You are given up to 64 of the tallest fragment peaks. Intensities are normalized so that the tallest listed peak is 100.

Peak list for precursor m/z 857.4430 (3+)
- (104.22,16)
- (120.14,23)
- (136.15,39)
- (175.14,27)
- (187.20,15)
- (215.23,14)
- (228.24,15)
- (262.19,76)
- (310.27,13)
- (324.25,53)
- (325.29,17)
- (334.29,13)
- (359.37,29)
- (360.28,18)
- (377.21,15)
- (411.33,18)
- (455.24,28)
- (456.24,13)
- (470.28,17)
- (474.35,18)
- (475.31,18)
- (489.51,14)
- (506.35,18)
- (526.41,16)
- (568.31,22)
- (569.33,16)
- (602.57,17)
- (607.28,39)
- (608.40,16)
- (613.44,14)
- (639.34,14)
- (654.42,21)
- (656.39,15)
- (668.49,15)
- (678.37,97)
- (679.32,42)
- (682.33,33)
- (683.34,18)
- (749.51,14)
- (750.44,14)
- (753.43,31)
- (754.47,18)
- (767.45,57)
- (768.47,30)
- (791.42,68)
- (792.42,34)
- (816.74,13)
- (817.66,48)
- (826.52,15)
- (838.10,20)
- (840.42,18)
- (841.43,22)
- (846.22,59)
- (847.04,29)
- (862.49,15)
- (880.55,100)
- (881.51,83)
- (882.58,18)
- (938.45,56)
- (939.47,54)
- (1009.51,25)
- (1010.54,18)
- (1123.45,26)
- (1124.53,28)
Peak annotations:
175.14: y1
262.19: y2
377.21: y3
607.28: y5
678.37: y6
791.42: y7
938.45: y8
1009.51: y9
1123.45: y10
846.22: y15^2
310.27: b3
411.33: b4
639.34: b6
767.45: b7
880.55: b8
602.57: b11^2
750.44: b7-NH3
862.49: b8-H2O
506.35: b5-H2O or y4
104.22: immonium M
120.14: immonium F
608.40: y5 13C
679.32: y6 13C
768.47: b7 13C
792.42: y7 13C
1010.54: y9 13C
Shortlist:
#1 IPVTLDQIPPEMINAFIATEDSR [very strong]
Modified residues: none
Calculated mass: 2569.3098 Da
Matched intensity: 51%
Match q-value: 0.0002
Observed mass: 2569.307 Da
Order not fixed by the main ion series: I1-V3, L5-D6, P9-E11, M12-I13, T19-E20

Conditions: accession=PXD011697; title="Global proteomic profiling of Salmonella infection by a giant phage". The sample is from Salmonella phage SPN3US. Recorded for this sample: material: cells; medium: M9CA medium with glucose. Digestion of the proteins employed trypsin. Mass spectrometer: Orbitrap Fusion Lumos. Low-resolution MS/MS; allow 0.5 m/z on fragment masses.